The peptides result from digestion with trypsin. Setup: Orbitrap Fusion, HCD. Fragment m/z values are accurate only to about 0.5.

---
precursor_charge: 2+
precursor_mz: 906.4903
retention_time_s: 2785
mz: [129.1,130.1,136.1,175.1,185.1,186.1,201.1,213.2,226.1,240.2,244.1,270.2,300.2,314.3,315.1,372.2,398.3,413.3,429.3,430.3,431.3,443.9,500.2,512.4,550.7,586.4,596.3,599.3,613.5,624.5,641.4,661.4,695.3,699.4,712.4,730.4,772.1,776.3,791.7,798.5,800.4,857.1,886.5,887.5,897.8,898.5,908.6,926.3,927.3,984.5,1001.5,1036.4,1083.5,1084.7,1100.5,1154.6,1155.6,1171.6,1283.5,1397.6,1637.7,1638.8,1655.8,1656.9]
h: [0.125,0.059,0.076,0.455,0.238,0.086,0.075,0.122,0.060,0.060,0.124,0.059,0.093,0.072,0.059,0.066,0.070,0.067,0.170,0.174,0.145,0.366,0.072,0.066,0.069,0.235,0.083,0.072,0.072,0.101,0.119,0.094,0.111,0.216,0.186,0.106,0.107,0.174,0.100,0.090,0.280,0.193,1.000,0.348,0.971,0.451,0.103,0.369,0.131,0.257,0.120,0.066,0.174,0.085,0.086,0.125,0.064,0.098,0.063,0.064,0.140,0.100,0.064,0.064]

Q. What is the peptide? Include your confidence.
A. VIGQNEAVDAVSNAIRR
Chance of being right: 99%

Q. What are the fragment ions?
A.
y1	175.1
a2	185.1
b2	213.2
b3	270.2
y2-NH3	314.3
b4	398.3
y8(2+)	443.9
b5	512.4
y10(2+)	550.7
y11(2+)	586.4
a6	613.5
b6-NH3	624.5
b6	641.4
b7-NH3	695.3
y6-NH3	699.4
b7	712.4
y14(2+)	772.1
y7-NH3	798.5
y15(2+)	800.4
y16(2+)	857.1
y8	886.5
y8+i	887.5
p-H2O(2+)	897.8
b9-H2O	908.6
b9	926.3
b9+i	927.3
y9-NH3	984.5
y9	1001.5
y10-NH3	1083.5
y10-NH3+i	1084.7
y10	1100.5
y11-NH3	1154.6
y11	1171.6
y12-NH3	1283.5
y13-NH3	1397.6
b16	1637.7
b16+i	1638.8

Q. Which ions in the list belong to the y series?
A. y1, y8, y9, y10, y11, y14, y15 and y16.

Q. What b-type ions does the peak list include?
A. b2, b3, b4, b5, b6, b7, b9 and b16.

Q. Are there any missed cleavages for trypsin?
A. Missed sites: 1, after R16.

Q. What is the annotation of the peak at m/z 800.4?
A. mz=800.4; ion=y15(2+); description=the last 15 residues (GQNEAVDAVSNAIRR), charge 2+